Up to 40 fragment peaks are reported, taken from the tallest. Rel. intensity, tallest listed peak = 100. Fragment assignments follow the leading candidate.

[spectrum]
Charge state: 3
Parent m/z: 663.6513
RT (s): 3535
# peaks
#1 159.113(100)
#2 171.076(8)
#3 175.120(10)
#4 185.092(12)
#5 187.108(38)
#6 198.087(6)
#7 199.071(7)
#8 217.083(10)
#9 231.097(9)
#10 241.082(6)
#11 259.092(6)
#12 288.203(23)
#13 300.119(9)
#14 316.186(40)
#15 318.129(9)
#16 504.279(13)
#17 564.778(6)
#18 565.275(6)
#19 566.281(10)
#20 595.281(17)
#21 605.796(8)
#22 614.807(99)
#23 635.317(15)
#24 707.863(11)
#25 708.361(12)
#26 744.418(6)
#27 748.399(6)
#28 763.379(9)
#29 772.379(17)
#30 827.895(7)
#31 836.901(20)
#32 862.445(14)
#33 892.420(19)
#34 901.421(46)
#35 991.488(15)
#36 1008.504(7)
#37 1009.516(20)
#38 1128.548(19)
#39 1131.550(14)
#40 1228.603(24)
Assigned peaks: {"y_1": 175.120, "y_2": 288.203, "y_6": 744.418, "y_11": 1131.550, "y_11²⁺": 566.281, "y_12": 1228.603, "y_12²⁺": 614.807, "y_12-H2O²⁺": 605.796, "b_3-H2O": 198.087, "EST-H2O internal": 300.119, "EST internal": 318.129}
Suggested sequence: GASESTEVPGGGSEGYHVLR
Reliability: fairly confident
Mods: none
Precursor error: +4.3 ppm
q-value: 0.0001
From protein: PDZ GRASP-type domain-containing protein (NEMVEDRAFT_v1g80798, A7RGG6)
Order not fixed by the main ion series: G1-V8, G10-E14, G15-V18

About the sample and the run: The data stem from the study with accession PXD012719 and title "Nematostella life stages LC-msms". Sample from Nematostella vectensis. The study compares proteomes, especially toxin abundances, across life stages of the sea anemone Nematostella vectensis. Unfertilized eggs (4 replicates) were re-run separately from other stages to avoid carry-over of abundant adult toxins, and one adult female sample was re-run for comparability with the earlier dataset. The digesting enzyme was trypsin. The spectra come from Q Exactive, and fragmentation was by HCD.